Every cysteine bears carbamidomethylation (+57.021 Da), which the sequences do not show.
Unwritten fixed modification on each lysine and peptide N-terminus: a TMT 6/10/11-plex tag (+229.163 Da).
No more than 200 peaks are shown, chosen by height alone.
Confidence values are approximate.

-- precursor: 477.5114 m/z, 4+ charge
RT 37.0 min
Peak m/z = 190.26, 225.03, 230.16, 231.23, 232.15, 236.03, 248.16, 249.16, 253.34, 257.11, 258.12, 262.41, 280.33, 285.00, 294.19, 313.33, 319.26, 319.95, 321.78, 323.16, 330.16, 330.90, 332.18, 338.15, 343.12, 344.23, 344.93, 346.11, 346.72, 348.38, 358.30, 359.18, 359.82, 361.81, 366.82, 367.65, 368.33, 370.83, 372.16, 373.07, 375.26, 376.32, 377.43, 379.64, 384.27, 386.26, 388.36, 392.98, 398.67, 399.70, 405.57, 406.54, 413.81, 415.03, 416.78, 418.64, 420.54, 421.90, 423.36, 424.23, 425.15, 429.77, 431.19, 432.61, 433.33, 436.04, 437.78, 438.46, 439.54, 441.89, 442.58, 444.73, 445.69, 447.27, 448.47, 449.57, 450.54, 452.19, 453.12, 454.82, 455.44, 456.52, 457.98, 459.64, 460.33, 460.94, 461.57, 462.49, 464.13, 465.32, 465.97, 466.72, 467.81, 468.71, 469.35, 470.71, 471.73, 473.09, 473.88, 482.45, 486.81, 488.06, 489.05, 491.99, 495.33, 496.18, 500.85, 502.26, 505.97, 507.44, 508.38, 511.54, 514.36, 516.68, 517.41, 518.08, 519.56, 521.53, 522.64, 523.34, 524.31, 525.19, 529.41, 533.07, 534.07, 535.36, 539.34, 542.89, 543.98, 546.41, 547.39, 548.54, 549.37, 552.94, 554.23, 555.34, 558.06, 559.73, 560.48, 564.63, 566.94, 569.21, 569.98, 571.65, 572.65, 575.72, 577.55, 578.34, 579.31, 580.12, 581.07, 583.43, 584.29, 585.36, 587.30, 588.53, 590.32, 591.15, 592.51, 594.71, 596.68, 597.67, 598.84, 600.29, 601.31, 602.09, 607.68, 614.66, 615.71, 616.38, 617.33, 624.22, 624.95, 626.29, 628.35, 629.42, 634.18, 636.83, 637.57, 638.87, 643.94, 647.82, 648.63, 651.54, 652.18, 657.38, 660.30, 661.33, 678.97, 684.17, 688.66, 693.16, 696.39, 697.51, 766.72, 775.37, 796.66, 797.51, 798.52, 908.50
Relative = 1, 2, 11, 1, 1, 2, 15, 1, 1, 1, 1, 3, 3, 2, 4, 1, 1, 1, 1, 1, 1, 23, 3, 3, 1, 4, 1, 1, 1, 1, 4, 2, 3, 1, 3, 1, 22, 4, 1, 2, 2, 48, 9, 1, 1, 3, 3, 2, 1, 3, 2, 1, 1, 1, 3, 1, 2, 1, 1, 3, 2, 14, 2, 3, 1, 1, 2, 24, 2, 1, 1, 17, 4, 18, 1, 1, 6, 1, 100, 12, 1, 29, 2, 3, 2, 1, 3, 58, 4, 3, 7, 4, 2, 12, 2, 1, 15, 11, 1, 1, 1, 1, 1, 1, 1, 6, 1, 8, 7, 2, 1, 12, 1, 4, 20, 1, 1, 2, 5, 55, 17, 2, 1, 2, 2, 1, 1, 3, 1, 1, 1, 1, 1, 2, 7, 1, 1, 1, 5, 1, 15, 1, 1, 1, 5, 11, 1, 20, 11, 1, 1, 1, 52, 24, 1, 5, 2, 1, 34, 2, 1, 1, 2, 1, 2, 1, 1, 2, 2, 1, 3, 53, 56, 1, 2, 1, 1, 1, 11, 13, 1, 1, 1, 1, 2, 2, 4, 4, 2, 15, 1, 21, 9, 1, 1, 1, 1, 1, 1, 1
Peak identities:
376.32  y1 +K
523.34  y2 +F
330.90  y3++ +H
388.36  y4++ +D
468.71  y5++ +C
438.46  b3++ +KQC
566.94  b5++ +PC
624.22  b6++ +D
693.16  b7++ +H
462.49  b7+++
511.54  b8+++ +F
473.09  p-H2O++++
377.43  y1 isotope
524.31  y2 isotope
Proposed sequence: KQCPCDHFK, 0.99
Molecular formula: C75[13C]12H138N19[15N]3O21S2
Error: +0.2 ppm
Explained intensity: 30%
Backbone bonds with an ion: 6 of 8
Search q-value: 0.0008
Protein match: C-X-C motif chemokine 17 (CXCL17, Q6UXB2)
Protein positions: 73-81
Precursor neutral mass: 1906.016 Da
Stretches of unproven order: K1-C3

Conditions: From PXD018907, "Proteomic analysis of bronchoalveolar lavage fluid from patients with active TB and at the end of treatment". Species sampled: Homo sapiens. BALF supernatant filtered, concentrated, albumin/IgG depleted, acetone precipitated, FASP trypsin digestion, TMT 10-plex labelling, pooled, C18 StageTip high-pH fractionation (10 fractions); nanoLC C18, Orbitrap Fusion Lumos, positive DDA SPS-MS3. The sample: material: bronchoalveolar lavage fluid supernatant; mixed groups: active TB pretreatment and end of treatment in one TMT set; extract: albumin and IgG depleted, C18 StageTip fractionated peptides; fraction: fraction 6. Proteins were subjected to digestion with trypsin. The peptide ions were fragmented by CID; the mass spectrometer was Orbitrap Fusion Lumos. MS2 resolution: low (0.5 m/z tolerance).